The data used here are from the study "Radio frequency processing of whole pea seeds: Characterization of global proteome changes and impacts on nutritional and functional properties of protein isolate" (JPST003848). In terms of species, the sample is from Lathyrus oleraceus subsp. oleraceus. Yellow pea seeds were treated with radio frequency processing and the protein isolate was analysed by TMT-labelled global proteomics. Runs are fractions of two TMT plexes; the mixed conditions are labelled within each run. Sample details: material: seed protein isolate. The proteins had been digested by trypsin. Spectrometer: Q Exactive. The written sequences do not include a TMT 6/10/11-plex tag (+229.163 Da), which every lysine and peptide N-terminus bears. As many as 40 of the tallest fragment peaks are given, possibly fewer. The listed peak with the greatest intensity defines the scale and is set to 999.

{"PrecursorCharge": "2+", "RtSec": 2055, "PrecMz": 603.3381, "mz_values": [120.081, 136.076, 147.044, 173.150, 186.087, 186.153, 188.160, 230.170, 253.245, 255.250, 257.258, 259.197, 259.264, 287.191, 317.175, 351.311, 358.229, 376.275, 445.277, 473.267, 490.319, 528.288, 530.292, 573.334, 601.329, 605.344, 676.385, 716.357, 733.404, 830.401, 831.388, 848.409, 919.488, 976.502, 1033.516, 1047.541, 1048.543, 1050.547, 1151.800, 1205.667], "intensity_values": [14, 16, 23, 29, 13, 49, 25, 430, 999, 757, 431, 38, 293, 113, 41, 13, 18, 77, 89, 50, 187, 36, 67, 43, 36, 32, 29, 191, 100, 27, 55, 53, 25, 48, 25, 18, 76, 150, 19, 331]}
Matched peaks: 376.28 is y1 | 490.32 is y2 | 605.34 is y3 | 676.39 is y4 | 733.40 is y5 | 919.49 is y6 | 287.19 is b1 | 473.27 is b2 | 530.29 is b3 | 601.33 is b4 | 716.36 is b5 | 830.40 is b6 | 259.20 is a1 | 445.28 is a2 | 573.33 is a4 | 1205.67 is precursor | 230.17 is cleaved tag
Assignment: GWGADNK
Reliability: firm, 99%
Elemental formula: C48[13C]8H86N12[15N]2O15
Precursor mass error: +0.9 ppm
Bond coverage: 6 of 6
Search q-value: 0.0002
From protein: Annexin (KIW84_056064, A0A9D4WX61)
Protein's organism: Pisum sativum
Order not shown by the fragments: none